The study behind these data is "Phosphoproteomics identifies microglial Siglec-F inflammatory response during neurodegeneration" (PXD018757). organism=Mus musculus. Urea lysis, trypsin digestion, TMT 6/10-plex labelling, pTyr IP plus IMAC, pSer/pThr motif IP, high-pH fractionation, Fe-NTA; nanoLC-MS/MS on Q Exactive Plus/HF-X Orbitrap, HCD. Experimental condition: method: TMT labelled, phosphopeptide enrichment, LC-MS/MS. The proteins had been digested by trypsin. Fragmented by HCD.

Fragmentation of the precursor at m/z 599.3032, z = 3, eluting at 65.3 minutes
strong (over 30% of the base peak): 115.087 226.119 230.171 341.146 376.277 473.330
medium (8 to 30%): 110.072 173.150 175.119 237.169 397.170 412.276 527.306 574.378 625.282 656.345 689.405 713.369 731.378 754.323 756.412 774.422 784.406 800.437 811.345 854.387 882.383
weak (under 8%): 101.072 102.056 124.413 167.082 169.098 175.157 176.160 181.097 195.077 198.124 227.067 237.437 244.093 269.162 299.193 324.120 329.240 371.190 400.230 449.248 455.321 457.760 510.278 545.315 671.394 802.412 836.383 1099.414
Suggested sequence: [TMT6plex]-S[Phospho]LDEGAPQDTPK[TMT6plex]
Estimated confidence: 99%
PTMs: a TMT 6/10/11-plex tag on the N-terminus, phosphorylation on S1 and a TMT 6/10/11-plex tag on K12
Molecular formula: C68[13C]8H125N16[15N]2O29P
Theoretical neutral mass: 1794.8807 Da
Mass error: +4.0 ppm
Explained intensity: 74%
Backbone bonds with an ion: 9 of 11
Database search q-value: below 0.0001
Protein's organism: Mus musculus
Precursor neutral mass: 1794.888 Da
What each peak is:
y2	473.330
tag ion	230.171
int. PQD	341.146
y1	376.277
int. PQ	226.119
b6-H3PO4	784.406
b5-H3PO4	713.369
y3	574.378
y4	689.405
b6	882.383
b5	811.345
y2²⁺	237.169
b3-H3PO4	527.306
b3	625.282
b1	397.170
b2-H3PO4	412.276
a6	854.387
b4-H3PO4	656.345
y5-NH3	800.437
b4	754.323
y4-H2O	671.394
int. PQ-CO	198.124
y6-NH3²⁺	449.248
int. QD	244.093
y6²⁺	457.760
immonium Q	101.072
immonium E	102.056
y5-H2O²⁺	400.230
y2-H2O	455.321
int. AP	169.098